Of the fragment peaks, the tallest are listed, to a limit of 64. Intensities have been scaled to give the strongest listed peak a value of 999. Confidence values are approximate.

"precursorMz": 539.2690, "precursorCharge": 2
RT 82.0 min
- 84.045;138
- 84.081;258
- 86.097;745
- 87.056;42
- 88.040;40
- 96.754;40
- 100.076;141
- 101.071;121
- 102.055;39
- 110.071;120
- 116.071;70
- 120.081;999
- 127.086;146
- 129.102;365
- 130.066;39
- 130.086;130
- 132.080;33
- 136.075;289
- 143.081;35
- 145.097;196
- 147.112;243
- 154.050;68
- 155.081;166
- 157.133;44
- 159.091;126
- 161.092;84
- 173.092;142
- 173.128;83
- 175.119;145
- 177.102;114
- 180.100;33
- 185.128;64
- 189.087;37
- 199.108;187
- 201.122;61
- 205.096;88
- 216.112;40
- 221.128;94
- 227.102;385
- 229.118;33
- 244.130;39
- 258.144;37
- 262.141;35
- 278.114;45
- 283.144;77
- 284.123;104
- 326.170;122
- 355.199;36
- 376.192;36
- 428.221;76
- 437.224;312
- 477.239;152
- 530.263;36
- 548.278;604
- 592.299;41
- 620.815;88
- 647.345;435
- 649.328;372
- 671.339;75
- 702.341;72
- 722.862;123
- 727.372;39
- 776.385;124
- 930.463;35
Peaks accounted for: y1 at 175.12, y3 at 376.19, y4 at 477.24, y5 at 548.28, y6 at 647.35, y7 at 776.39, y8++ at 437.22, y9 at 930.46, b2 at 205.10, b5 at 530.26, b7 at 702.34, y8-H2O++ at 428.22, a2 at 177.10, GPE internal at 284.12, PEV internal at 326.17, immonium E-H2O at 84.05, immonium N at 87.06, immonium E at 102.06, immonium F at 120.08
Matches:
1. FGPEVATNSR: 0.99
Modified residues: none
Chemical formula: C46H72N14O16
Precursor mass error: -1.5 ppm
Matched intensity: 39%
Bond coverage: 8 of 9
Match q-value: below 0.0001
Observed mass: 1076.523 Da
Residues the ladder does not order: N8-S9

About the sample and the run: Source organism: Trichoplax sp. H2. The proteins underwent trypsin digestion. The instrument in this experiment was Q Exactive; ions were fragmented by HCD.